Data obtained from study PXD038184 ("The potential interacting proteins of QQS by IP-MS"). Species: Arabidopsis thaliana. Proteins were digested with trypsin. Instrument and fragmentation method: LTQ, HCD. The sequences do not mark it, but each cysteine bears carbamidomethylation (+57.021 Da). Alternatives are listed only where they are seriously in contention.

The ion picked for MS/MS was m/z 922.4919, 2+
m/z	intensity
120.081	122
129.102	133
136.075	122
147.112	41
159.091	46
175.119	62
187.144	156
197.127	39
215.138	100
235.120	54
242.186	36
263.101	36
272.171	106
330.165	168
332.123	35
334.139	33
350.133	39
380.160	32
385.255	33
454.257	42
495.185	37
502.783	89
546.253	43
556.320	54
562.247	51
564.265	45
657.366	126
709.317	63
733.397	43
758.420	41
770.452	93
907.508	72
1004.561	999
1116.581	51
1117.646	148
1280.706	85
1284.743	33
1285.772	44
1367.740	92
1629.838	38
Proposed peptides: {"TLDFSYLPHLTGNIPR": 0.99}
Elemental formula: C85H130N22O24
Calculated mass: 1842.9628 Da
Error: +3.5 ppm
Backbone bonds with an ion: 13 of 15
Precursor neutral mass: 1842.969 Da
Order taken from the database: T1-L2, G12-N13
Assignments:
120.081	122	Imm-F
129.102	133	?
136.075	122	Imm-Y
147.112	41	?
159.091	46	?
175.119	62	y1
187.144	156	a2
197.127	39	b2-H2O
215.138	100	b2
235.120	54	PH internal
242.186	36	?
263.101	36	DF internal
272.171	106	y2
330.165	168	b3
332.123	35	DFS-H2O internal
334.139	33	?
350.133	39	DFS internal
380.160	32	?
385.255	33	y3
454.257	42	y8^2+
495.185	37	?
502.783	89	y9^2+
546.253	43	b5-H2O
556.320	54	y5
562.247	51	?
564.265	45	b5
657.366	126	y6
709.317	63	b6-H2O
733.397	43	?
758.420	41	?
770.452	93	y7
907.508	72	y8
1004.561	999	y9
1116.581	51	?
1117.646	148	y10
1280.706	85	y11
1284.743	33	?
1285.772	44	?
1367.740	92	y12
1629.838	38	y14